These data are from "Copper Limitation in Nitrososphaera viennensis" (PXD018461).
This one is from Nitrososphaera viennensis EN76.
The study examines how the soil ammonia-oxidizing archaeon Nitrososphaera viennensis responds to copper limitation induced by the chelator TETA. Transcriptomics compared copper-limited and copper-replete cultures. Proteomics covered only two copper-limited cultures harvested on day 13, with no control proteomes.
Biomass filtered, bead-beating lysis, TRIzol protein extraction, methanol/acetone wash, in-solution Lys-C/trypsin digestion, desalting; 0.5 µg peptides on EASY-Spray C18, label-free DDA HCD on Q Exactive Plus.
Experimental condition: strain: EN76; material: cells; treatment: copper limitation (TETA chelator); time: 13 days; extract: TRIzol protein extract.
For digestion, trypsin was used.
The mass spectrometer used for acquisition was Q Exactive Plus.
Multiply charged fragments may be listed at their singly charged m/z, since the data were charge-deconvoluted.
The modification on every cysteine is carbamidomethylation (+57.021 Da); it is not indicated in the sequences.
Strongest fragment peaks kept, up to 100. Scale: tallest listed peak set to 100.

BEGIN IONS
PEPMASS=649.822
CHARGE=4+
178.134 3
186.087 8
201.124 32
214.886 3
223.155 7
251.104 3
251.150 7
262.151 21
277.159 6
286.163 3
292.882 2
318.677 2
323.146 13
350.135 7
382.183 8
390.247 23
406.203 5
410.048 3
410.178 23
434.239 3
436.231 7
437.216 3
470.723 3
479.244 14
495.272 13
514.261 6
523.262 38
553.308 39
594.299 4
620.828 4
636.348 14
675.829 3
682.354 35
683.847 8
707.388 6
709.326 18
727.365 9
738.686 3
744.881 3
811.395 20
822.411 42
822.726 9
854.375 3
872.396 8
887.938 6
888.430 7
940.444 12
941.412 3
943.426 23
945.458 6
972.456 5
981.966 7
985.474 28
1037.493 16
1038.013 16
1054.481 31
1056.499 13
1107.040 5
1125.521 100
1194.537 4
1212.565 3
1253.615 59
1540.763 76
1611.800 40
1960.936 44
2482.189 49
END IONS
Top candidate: ISGQHIADYASSLKANEEEYKSR
Confidence: 99%
Mods: none | Monoisotopic mass: 2595.2565 Da | Intensity explained: 77% | Bond coverage: 18 of 22 | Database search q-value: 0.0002 | Protein match: Large ribosomal subunit protein uL18 (rpl18p, A0A060HR24) | Protein positions: 138-160 | Precursor neutral mass: 2595.259 Da
Annotated peaks:
- 186.087: internal GQ
- 201.124: b(2)
- 223.155: internal HI-28
- 251.150: internal HI
- 262.151: y(2)
- 277.159: y(4)(2+)
- 318.677: b(6)(2+)
- 323.146: internal GQH
- 350.135: internal ADY
- 390.247: y(3)
- 406.203: y(6)(2+)
- 410.178: internal SGQH
- 436.231: internal GQHI
- 437.216: internal HIAD
- 470.723: y(7)(2+)
- 495.272: a(5)
- 514.261: y(13)(3+)
- 523.262: b(5)
- 553.308: y(4)
- 636.348: b(6)
- 682.354: y(5)
- 683.847: y(11)(2+)
- 707.388: b(7)
- 727.365: y(12)(2+)
- 811.395: y(6)
- 822.411: b(8)
- 887.938: y(15)(2+)
- 940.444: y(7)
- 945.458: y(16)(2+)
- 972.456: y(17)-17(2+)
- 985.474: b(9)
- 1054.481: y(8)
- 1125.521: y(9)
- 1212.565: b(12)-18
- 1253.615: y(10)
- 1540.763: y(13)
- 1611.800: y(14)
- 1960.936: y(17)